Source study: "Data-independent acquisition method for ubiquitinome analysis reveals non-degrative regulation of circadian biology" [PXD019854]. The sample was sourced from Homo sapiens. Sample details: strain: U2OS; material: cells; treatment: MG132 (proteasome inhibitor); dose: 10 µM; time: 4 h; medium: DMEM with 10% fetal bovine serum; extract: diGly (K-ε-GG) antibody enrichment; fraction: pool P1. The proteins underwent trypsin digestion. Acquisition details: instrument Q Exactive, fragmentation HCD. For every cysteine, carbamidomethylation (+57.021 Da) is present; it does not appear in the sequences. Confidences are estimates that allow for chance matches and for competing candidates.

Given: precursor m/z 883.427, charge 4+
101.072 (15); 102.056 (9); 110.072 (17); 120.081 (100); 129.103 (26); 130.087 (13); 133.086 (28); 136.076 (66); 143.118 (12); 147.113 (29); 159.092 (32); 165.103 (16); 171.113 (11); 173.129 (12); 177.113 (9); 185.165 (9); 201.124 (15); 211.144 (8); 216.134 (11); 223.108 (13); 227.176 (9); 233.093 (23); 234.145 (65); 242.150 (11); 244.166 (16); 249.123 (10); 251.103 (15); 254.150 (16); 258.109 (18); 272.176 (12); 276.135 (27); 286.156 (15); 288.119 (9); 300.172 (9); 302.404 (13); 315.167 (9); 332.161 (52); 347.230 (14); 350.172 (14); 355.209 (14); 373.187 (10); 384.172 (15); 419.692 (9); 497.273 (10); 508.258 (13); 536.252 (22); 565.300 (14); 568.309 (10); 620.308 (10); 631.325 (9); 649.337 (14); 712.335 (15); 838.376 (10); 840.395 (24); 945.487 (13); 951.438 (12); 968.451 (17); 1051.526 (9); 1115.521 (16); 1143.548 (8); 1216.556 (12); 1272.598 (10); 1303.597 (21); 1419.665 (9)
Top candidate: FQSSAVM[Oxidation]ALQEASEAYLVGLFEDTN[Deamidated]LCAIHAK (confidence 80%)
Neutral mass: 3529.679 Da
Assignments: Imm-Q 101.072, Imm-E 102.056, Imm-H 110.072, Imm-F 120.081, y1-18 129.103, y1-17 130.087, Imm-Y 136.076, y1 147.113, y2-17 201.124, b2 276.135, int. EAS 288.119, y3 355.209, b6 620.308, b8 838.376, y10 1143.548, y11 1272.598, y12 1419.665